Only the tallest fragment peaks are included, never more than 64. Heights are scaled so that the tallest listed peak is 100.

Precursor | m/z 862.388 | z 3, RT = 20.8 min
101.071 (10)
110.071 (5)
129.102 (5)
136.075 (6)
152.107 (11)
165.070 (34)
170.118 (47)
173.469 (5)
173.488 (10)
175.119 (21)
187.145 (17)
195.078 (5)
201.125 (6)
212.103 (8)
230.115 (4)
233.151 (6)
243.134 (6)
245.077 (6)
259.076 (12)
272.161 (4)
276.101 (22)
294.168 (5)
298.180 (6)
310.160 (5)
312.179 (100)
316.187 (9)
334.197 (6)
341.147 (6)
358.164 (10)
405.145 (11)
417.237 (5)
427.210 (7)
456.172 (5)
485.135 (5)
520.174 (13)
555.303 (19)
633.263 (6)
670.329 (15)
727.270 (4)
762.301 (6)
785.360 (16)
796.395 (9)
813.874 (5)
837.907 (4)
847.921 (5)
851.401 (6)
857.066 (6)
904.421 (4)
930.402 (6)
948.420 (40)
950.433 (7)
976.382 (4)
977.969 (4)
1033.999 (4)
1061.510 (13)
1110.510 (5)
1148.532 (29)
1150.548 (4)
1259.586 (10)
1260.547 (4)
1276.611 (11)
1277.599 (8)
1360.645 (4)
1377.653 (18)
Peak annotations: y1+ +R = 175.119, y2+ +H = 312.179, y3+ +N[Deamidated] = 427.210, y12++ = 796.395, b2+ +M[Oxidation]Q = 276.101, b3+ +E = 405.145, b4+ +D = 520.174, b5+ +I = 633.263, b6+ +E = 762.301, y2-H2O+ = 294.168, y13-H2O++ = 837.907, b2-CH4SO+ = 212.103, b2-NH3+ = 259.076, b3-CH4SO+ = 341.147, b4-CH4SO+ = 456.172, b8-H2O+ = 976.382, int(EDI) = 358.164, imm(Q) = 101.071, imm(H) = 110.071, imm(Y) = 136.075
Hits:
  M[Oxidation]QEDIEMTKTQSIYDDK[hydroxyisobutyryl]N[Deamidated]HR (weak, 40%)
  none of these (weak, 60%)
Measured neutral mass: 2584.142 Da

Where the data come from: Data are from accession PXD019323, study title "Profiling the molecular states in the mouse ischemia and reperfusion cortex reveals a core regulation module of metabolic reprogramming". Organism of origin: Mus musculus. Digestion of the proteins employed trypsin. MS instrument: Q Exactive Plus | fragmentation: HCD.